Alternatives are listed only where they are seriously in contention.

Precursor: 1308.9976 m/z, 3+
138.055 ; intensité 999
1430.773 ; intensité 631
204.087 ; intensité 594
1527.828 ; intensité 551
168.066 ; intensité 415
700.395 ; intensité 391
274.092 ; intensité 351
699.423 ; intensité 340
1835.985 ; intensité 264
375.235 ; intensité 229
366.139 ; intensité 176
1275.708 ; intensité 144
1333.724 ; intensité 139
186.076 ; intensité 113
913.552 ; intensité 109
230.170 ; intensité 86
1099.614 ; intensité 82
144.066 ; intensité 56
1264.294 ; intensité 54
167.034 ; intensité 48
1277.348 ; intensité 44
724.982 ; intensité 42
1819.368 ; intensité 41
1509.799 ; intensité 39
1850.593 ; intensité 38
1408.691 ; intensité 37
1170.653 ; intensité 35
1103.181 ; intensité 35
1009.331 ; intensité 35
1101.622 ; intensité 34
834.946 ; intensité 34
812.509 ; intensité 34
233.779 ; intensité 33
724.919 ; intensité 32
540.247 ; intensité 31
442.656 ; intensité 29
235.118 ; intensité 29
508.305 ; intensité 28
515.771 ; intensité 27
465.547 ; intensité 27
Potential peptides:
#1 (tmt)-IGALDLTTSSSPTTTTQSPAAS(ph)PPPHTGQIPLDLSR (confidence 0.75)
#2 (tmt)-IGALDLTTSSSPTTTTQS(ph)PAASPPPHTGQIPLDLSR (confidence 0.10)
Too few site-determining ions to place the modification firmly.
Assignments under the best match: 375.24 y3, 700.40 y6, 1099.61 y10, 1333.72 y12, 1430.77 y13, 1527.83 y14, 699.42 b5, 812.51 b6, 913.55 b7, 1101.62 b9, 1275.71 b11, 1509.80 y14-18, 1835.99 y18-98, 1170.65 b10-18, 235.12 internal PH, 230.17 intact tag

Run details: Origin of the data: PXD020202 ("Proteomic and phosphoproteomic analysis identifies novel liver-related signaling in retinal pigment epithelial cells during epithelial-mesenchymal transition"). Taxonomy: Homo sapiens. The sample: strain: hiPSC-derived retinal pigment epithelium (from IMR-90 fibroblast iPSCs); material: cells. Proteins were subjected to digestion with trypsin. Measurements were performed with Q Exactive as the instrument. Peaks come from MaxQuant's processed lists, in which most multiply charged fragments are given as 1+.